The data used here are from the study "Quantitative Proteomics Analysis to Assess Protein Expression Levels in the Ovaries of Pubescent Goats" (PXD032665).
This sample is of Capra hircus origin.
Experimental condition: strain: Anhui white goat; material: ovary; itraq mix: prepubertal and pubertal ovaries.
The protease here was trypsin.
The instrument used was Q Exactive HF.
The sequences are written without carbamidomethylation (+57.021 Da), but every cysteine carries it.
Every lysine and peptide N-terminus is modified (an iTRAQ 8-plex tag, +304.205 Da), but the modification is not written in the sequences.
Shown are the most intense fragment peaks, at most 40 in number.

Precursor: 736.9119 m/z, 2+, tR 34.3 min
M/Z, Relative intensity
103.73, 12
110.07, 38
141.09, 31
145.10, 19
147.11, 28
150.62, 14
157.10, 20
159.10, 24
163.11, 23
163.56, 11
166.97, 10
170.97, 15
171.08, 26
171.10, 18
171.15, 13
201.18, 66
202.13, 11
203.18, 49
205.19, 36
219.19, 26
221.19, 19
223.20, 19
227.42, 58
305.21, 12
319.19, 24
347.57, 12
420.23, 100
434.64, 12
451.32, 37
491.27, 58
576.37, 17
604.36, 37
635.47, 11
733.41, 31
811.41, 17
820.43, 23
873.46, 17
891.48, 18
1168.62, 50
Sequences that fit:
1. DALESAMK, 0.99
Chemical formula: C49[13C]14H109N15[15N]2O20S | Share of listed intensity explained: 33% | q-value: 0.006 | Precursor neutral mass: 1471.809 Da | Residues the ladder does not order: none
Peak labels:
ion	m/z
cleaved tag	305.21
b1	420.23
y1	451.32
b2	491.27
a3	576.37
b3	604.36
b4	733.41
b5	820.43
b6-18	873.46
b6	891.48